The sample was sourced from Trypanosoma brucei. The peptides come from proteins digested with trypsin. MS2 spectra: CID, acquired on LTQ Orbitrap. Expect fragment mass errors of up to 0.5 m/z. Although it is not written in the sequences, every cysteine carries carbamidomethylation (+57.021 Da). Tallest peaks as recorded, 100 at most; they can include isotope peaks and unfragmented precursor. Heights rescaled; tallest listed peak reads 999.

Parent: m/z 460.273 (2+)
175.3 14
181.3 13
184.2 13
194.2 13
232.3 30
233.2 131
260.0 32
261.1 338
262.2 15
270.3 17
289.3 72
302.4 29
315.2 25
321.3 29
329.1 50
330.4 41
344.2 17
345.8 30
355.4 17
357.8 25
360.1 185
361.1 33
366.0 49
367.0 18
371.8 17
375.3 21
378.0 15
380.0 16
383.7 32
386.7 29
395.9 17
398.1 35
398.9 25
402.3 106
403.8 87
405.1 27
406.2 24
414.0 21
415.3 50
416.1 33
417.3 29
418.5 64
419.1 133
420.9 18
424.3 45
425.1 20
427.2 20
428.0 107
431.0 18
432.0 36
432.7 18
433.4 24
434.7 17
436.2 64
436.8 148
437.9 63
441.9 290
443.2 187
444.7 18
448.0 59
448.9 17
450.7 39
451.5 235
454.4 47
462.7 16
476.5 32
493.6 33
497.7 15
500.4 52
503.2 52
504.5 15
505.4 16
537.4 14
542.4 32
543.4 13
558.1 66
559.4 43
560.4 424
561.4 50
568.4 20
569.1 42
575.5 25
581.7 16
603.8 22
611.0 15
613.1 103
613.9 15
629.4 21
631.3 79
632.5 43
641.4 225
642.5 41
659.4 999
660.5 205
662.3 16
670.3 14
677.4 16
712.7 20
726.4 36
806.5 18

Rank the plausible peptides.
1) LFVGTIGGR | very strong

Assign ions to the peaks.
y7 659.4 | y6 560.4 | b2 261.1 | p-H2O²⁺ 451.5 | y7-H2O 641.4 | y7 iso1 660.5 | b3 360.1 | a2 233.2 | y4 402.3 | y8²⁺ 403.8 | b6 631.3 | y3 289.3 | y5 503.2 | b5-H2O 500.4 | y6 iso1 561.4 | b6 iso1 632.5 | y7-H2O iso1 642.5 | b3 iso1 361.1 | y2 232.3